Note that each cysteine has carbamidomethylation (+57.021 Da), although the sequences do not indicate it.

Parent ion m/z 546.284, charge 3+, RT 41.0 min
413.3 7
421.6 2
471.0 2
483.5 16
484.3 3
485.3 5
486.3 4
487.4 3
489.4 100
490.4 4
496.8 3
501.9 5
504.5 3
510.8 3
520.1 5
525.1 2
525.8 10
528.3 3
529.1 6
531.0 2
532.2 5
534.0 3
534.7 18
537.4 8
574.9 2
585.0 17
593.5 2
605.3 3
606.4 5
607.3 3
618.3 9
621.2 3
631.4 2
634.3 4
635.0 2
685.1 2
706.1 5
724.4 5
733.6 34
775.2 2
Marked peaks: y13(3+) at 489.4 | y13(2+) at 733.6 | y10(2+) at 585.0 | y13-H2O(3+) at 483.5
Hits:
- GNPTVEVDLHTAK(+43.01)GR (50%)
- none of these (50%)
Measured neutral mass: 1635.830 Da

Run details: The biological material was derived from Mus musculus. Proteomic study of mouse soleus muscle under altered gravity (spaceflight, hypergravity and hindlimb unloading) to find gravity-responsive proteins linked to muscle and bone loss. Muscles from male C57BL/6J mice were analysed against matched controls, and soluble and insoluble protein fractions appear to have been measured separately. Digestion of the proteins employed trypsin. Instrument = LTQ Orbitrap Elite; fragmentation = CID. Fragment tolerance: 0.5 m/z.